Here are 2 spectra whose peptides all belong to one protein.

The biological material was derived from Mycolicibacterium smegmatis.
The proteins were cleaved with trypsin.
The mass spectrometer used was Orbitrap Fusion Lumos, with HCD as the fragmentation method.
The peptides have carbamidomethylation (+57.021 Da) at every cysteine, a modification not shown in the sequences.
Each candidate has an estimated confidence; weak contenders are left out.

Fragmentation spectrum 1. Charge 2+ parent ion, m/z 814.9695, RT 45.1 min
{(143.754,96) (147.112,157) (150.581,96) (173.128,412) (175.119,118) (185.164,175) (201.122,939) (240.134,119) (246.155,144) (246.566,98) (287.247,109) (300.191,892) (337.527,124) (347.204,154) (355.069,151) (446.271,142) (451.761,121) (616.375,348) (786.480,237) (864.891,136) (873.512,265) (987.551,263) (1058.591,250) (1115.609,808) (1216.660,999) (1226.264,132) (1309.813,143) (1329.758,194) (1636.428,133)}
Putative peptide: TVVITGANSGLGLVTAR, 0.99
Peaks accounted for: 1216.660 is y13, 201.122 is b2, 300.191 is b3, 1115.609 is y12, 173.128 is a2, 616.375 is y6, 873.512 is y9, 987.551 is y10, 1058.591 is y11, 786.480 is y8, 347.204 is y3, 246.155 is y2, 446.271 is y4, 175.119 is y1

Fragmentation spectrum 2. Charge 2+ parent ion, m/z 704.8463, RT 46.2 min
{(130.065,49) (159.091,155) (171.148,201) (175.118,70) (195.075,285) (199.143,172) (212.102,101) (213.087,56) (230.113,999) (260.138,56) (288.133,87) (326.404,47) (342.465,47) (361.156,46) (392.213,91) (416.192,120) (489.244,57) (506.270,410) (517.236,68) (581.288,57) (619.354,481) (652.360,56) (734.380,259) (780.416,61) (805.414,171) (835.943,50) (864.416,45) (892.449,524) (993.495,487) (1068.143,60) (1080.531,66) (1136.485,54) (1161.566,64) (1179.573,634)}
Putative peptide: TQWTSADLPSFR, 0.99
Peaks accounted for: 230.113 is b2, 1179.573 is y10, 892.449 is y8, 993.495 is y9, 619.354 is y5, 506.270 is y4, 734.380 is y6, 805.414 is y7, 159.091 is imm. W, 416.192 is b3, 212.102 is b2-H2O, 288.133 is int WT, 175.118 is y1, 517.236 is b4, 1161.566 is y10-H2O, 489.244 is y4-NH3, 581.288 is y10-H2O 2+, 260.138 is int WT-CO, 213.087 is b2-NH3

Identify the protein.
Retinol dehydrogenase 13 (MSMEG_5430, A0R3D1).

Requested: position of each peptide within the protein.
TQWTSADLPSFR (2-13), TVVITGANSGLGLVTAR (16-32).

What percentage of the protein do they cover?
10% of the protein: 29 of 290 residues.